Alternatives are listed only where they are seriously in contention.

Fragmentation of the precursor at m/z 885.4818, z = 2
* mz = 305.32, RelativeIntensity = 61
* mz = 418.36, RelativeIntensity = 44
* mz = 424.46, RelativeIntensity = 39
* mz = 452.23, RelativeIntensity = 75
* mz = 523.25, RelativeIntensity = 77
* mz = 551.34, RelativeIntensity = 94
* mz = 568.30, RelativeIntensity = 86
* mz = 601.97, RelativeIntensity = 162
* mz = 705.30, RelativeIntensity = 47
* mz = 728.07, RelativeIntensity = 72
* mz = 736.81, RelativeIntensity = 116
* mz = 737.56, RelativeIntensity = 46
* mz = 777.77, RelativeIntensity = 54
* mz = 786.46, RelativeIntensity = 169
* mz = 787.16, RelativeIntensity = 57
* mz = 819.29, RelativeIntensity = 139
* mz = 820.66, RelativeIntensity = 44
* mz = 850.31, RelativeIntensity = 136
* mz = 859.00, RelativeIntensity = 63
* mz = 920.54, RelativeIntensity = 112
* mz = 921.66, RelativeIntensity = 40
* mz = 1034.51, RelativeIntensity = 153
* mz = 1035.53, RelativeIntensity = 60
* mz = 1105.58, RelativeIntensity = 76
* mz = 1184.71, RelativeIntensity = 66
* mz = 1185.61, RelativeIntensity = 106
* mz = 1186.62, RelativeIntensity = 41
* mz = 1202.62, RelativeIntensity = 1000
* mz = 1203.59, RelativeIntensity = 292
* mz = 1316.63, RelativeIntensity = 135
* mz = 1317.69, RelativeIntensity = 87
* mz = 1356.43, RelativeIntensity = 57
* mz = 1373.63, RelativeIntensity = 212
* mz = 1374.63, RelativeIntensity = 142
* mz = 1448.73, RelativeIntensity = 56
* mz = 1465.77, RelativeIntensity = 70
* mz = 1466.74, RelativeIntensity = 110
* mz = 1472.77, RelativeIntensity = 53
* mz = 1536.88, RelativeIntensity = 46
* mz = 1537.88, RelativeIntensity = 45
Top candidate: VVVVGNPANTNC[Propionamide]LIASK
Probability correct: 0.75
Also possible: other 0.25
Identified fragments:
* mz = 305.32, RelativeIntensity = 61, annotation = y3
* mz = 418.36, RelativeIntensity = 44, annotation = y4
* mz = 424.46, RelativeIntensity = 39, annotation = ?
* mz = 452.23, RelativeIntensity = 75, annotation = ?
* mz = 523.25, RelativeIntensity = 77, annotation = ?
* mz = 551.34, RelativeIntensity = 94, annotation = b6-NH3
* mz = 568.30, RelativeIntensity = 86, annotation = b6
* mz = 601.97, RelativeIntensity = 162, annotation = y11 2+
* mz = 705.30, RelativeIntensity = 47, annotation = y6
* mz = 728.07, RelativeIntensity = 72, annotation = ?
* mz = 736.81, RelativeIntensity = 116, annotation = y14 2+
* mz = 737.56, RelativeIntensity = 46, annotation = ?
* mz = 777.77, RelativeIntensity = 54, annotation = ?
* mz = 786.46, RelativeIntensity = 169, annotation = y15 2+
* mz = 787.16, RelativeIntensity = 57, annotation = ?
* mz = 819.29, RelativeIntensity = 139, annotation = y7
* mz = 820.66, RelativeIntensity = 44, annotation = ?
* mz = 850.31, RelativeIntensity = 136, annotation = b9
* mz = 859.00, RelativeIntensity = 63, annotation = ?
* mz = 920.54, RelativeIntensity = 112, annotation = y8
* mz = 921.66, RelativeIntensity = 40, annotation = y8 M+1
* mz = 1034.51, RelativeIntensity = 153, annotation = y9
* mz = 1035.53, RelativeIntensity = 60, annotation = y9 M+1
* mz = 1105.58, RelativeIntensity = 76, annotation = y10
* mz = 1184.71, RelativeIntensity = 66, annotation = y11-H2O
* mz = 1185.61, RelativeIntensity = 106, annotation = y11-NH3
* mz = 1186.62, RelativeIntensity = 41, annotation = y11-NH3 M+1
* mz = 1202.62, RelativeIntensity = 1000, annotation = y11
* mz = 1203.59, RelativeIntensity = 292, annotation = y11 M+1
* mz = 1316.63, RelativeIntensity = 135, annotation = y12
* mz = 1317.69, RelativeIntensity = 87, annotation = y12 M+1
* mz = 1356.43, RelativeIntensity = 57, annotation = ?
* mz = 1373.63, RelativeIntensity = 212, annotation = y13
* mz = 1374.63, RelativeIntensity = 142, annotation = y13 M+1
* mz = 1448.73, RelativeIntensity = 56, annotation = b14-NH3
* mz = 1465.77, RelativeIntensity = 70, annotation = b14
* mz = 1466.74, RelativeIntensity = 110, annotation = ?
* mz = 1472.77, RelativeIntensity = 53, annotation = y14
* mz = 1536.88, RelativeIntensity = 46, annotation = b15
* mz = 1537.88, RelativeIntensity = 45, annotation = b15 M+1

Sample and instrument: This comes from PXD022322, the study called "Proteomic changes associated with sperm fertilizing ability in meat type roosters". Taxonomy: Gallus gallus. Experimental condition: material: spermatozoa. Digest: trypsin. For these measurements the instrument was LTQ Orbitrap Velos. Fragment masses are of low resolution, good to about 0.5 m/z.